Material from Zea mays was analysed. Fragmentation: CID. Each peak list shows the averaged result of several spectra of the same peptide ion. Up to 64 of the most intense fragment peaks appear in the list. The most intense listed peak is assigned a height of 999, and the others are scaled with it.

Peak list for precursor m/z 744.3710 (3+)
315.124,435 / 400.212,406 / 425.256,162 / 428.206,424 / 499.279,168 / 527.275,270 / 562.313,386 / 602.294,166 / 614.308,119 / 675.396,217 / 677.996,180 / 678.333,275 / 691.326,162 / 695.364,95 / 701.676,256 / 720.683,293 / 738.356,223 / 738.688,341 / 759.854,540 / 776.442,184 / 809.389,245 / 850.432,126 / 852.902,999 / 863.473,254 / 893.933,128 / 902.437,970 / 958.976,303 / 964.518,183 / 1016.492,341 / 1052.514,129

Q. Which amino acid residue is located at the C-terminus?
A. Arginine, written R.

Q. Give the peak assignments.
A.
- 425.256: y3
- 562.313: y4
- 675.396: y5
- 776.442: y6
- 863.473: y7
- 964.518: y8
- 691.326: y11^2+
- 759.854: y12^2+
- 809.389: y13^2+
- 852.902: y14^2+
- 902.437: y15^2+
- 958.976: y16^2+
- 1016.492: y17^2+
- 677.996: y17^3+
- 701.676: y18^3+
- 720.683: y19^3+
- 315.124: b4
- 428.206: b5
- 527.275: b6
- 614.308: b7
- 850.432: b9
- 695.364: b8-H2O
- 400.212: a5
- 499.279: a6
- 738.356: prec-H2O^3+
- 738.688: prec-NH3^3+
- 678.333: y17^3+ isotope

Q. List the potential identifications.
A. AGADIVSVHC(+57.02)EQTSTIHLHR
Conf.: 0.99